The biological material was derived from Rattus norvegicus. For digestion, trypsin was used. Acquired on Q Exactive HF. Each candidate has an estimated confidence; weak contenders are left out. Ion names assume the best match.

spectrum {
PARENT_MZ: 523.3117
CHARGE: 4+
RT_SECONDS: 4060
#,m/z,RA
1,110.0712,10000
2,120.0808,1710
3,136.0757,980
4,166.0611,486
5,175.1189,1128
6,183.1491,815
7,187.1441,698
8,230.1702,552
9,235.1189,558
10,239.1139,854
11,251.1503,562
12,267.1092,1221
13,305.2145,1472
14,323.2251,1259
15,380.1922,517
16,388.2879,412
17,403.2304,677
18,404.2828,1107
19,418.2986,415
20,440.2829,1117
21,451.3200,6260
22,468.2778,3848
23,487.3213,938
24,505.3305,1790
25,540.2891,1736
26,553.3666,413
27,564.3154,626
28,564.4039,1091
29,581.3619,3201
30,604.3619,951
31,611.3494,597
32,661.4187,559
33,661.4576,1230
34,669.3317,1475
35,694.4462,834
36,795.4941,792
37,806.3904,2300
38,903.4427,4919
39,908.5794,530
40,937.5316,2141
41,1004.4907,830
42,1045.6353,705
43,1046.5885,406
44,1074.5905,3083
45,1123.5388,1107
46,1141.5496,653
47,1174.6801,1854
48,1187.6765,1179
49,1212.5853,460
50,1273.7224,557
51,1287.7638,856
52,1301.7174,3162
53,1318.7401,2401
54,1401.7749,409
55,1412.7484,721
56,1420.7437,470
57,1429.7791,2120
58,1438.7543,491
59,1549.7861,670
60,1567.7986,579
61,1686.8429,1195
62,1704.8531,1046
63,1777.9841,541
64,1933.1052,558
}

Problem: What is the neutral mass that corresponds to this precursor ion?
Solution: With 1.00728 as the proton mass, (m/z − 1.00728) × 4 = 2089.218 Da.

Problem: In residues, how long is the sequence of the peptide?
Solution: It contains 13 residues.

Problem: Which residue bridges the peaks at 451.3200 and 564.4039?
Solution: The separation is 113.0839, consistent with leucine or isoleucine (L/I) at residue mass 113.0841.

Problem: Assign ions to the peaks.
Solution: 451.32 = y1 | 564.40 = y2 | 661.46 = y3 | 404.28 = b1 | 505.33 = b2 | 661.42 = b4 | 937.53 = b6 | 1074.59 = b7 | 1187.68 = b8 | 1301.72 = b9 | 1429.78 = b10 | 487.32 = b2-H2O | 1412.75 = b10-NH3 | 1046.59 = a7 | 1273.72 = a9 | 1401.77 = a10 | 239.11 = int(EH-CO) | 251.15 = int(HL) | 267.11 = int(EH) | 380.19 = int(EHL) | 110.07 = imm(H) | 120.08 = imm(F) | 305.21 = intact tag

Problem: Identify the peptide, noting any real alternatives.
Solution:
- (+304.21)-VTVGFEHLNQPIK(+304.21), confident, 99%

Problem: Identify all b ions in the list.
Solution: b1, b2, b4, b6, b7, b8, b9 and b10.

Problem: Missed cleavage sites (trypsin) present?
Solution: It has none.

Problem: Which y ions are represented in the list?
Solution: y1, y2 and y3.

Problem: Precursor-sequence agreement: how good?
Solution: The calculated value is m/z 523.3118, and the resulting error is -0.2 ppm.